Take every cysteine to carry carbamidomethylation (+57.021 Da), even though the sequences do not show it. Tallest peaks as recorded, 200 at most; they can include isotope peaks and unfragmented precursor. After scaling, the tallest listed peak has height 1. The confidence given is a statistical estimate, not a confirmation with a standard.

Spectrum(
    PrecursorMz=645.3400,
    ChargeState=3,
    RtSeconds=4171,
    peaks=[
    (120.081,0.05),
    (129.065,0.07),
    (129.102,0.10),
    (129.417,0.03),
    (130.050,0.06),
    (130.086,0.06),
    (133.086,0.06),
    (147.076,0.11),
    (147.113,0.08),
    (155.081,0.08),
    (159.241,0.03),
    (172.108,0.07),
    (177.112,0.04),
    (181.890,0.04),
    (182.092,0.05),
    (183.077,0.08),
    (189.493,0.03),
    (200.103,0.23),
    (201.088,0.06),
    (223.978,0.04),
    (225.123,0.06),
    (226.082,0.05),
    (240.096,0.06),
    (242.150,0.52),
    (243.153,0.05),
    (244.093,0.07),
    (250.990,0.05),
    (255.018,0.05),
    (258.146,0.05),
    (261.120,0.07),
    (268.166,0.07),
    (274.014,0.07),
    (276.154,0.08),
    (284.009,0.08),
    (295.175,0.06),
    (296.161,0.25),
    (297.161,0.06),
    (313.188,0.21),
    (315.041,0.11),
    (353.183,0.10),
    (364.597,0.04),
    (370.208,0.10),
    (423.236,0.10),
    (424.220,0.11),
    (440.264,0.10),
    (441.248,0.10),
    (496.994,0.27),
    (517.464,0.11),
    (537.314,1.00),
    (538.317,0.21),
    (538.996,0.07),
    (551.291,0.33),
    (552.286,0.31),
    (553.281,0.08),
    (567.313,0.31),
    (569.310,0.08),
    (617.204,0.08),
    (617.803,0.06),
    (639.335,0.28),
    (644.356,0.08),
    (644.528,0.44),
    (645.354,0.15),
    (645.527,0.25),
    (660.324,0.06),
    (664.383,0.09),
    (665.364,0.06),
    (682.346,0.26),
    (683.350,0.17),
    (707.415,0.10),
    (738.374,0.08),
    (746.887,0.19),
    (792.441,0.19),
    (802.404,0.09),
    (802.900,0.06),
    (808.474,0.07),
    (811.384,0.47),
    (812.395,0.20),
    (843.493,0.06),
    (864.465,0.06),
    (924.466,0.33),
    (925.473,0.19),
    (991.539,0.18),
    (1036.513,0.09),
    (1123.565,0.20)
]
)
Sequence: QALQQLQAQLEDYKEK as its M+1 isotope (90%)
Formula: C84H137N23O29; Matched intensity: 57%; Organism: Homo sapiens; Observed mass: 1932.998 Da (M+1 peak)
Matched peaks: 129.102 -> y1-H2O; 130.086 -> y1-NH3; 147.113 -> y1; 172.108 -> a2; 182.092 -> b2-H2O; 183.077 -> b2-NH3; 200.103 -> b2; 242.150 -> int LQ; 243.153 -> int LQ 13C; 258.146 -> y2-H2O; 276.154 -> y2; 295.175 -> b3-H2O; 296.161 -> b3-NH3; 297.161 -> b3-NH3 13C; 313.188 -> b3; 370.208 -> int LQQ; 423.236 -> b4-H2O; 424.220 -> b4-NH3; 441.248 -> b4; 551.291 -> b5-H2O; 552.286 -> b5-NH3; 553.281 -> y9-H2O²⁺; 567.313 -> y4; 569.310 -> b5; 617.803 -> y10-NH3²⁺; 639.335 -> prec-NH3³⁺; 664.383 -> b6-H2O; 665.364 -> b6-NH3; 682.346 -> y5; 683.350 -> y5 13C; 738.374 -> y12-NH3²⁺; 746.887 -> y12²⁺; 792.441 -> b7-H2O; 802.404 -> y13-NH3²⁺; 802.900 -> y13-NH3²⁺ 13C; 811.384 -> y6; 864.465 -> b8-NH3; 924.466 -> y7; 925.473 -> y7 13C; 991.539 -> b9-H2O; 1123.565 -> y9

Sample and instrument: The biological material was derived from Homo sapiens. Cleavage enzyme: trypsin. Fragmentation used: HCD.